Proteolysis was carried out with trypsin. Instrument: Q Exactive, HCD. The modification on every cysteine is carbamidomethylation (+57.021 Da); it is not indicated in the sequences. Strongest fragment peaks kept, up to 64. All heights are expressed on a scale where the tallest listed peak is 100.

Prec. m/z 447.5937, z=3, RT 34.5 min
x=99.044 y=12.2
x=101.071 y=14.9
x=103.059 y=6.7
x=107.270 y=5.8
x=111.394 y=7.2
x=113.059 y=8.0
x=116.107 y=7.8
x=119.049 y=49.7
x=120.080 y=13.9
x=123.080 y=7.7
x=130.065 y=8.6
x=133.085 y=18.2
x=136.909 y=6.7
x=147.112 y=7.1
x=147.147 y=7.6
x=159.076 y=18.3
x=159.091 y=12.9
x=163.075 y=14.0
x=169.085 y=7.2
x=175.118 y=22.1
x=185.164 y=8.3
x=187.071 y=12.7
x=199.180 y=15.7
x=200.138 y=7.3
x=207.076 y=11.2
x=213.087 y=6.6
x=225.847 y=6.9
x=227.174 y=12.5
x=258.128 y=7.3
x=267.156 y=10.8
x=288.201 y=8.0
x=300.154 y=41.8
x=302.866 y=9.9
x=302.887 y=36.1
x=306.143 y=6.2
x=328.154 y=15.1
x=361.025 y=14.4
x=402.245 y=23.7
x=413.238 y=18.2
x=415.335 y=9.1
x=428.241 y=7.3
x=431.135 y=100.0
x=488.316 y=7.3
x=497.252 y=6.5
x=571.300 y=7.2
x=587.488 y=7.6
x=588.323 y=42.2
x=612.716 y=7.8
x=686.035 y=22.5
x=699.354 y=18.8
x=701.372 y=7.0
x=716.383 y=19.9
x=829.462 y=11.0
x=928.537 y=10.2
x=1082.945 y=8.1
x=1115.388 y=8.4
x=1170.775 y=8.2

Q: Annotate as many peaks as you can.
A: 175.118 is y1; 288.201 is y2; 402.245 is y3; 588.323 is y4; 716.383 is y5; 829.462 is y6; 928.537 is y7; 187.071 is b2; 300.154 is b3; 413.238 is b4; 571.300 is y4-NH3; 699.354 is y5-NH3; 159.076 is a2; 101.071 is immonium Q; 159.091 is immonium W

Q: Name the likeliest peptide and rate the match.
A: DALLVIQWNIR
Conf.: 99%

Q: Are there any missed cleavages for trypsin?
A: The peptide contains none.

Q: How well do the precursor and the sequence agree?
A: The deviation from the calculated m/z of 447.5943 is -1.5 ppm.